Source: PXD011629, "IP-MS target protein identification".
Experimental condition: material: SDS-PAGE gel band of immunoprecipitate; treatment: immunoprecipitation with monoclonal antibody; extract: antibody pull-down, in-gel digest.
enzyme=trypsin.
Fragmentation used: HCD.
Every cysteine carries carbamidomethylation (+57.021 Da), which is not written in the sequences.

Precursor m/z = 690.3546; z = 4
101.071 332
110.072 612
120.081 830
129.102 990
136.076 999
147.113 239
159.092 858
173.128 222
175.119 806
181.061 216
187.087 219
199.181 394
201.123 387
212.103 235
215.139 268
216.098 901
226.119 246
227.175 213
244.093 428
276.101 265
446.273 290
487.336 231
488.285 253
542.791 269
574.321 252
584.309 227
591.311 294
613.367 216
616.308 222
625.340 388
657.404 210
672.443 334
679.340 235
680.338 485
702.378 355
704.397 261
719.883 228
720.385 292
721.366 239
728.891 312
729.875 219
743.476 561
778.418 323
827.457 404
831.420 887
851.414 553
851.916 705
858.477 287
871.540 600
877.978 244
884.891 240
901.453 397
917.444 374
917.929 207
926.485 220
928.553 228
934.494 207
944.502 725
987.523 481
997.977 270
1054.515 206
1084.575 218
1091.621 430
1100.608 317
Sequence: RVNKEESLQM(ox)QVQDILEQNEALK
Confidence: 0.90
Modifications: oxidation on M10 | Chemical formula: C115H196N34O42S | Monoisotopic mass: 2757.3967 Da | Error: -2.7 ppm | Intensity explained: 31% | Backbone bonds with an ion: 10 of 22 | From protein: Kinectin (KTN1, Q86UP2) | Residues: 560-582 | Species: Homo sapiens | Observed mass: 2757.389 Da | Order taken from the database: R1-Q9, Q13-D14, N19-L22
Marked peaks:
y(1)+ +K	147.113
y(5)+	574.321
y(6)+ +Q	702.378
y(7)+ +E	831.420
y(8)+ +L	944.502
b(9)+	1084.575
b(9)++	542.791
b(10)++ +M(ox)	616.308
b(11)++ +Q	680.338
b(12)++ +V	729.875
b(14)++ +QD	851.414
y(1)-H2O+	129.102
b(2)-NH3++	120.081
b(12)-NH3++	721.366
Q immonium	101.071
b(14)++ isotope	851.916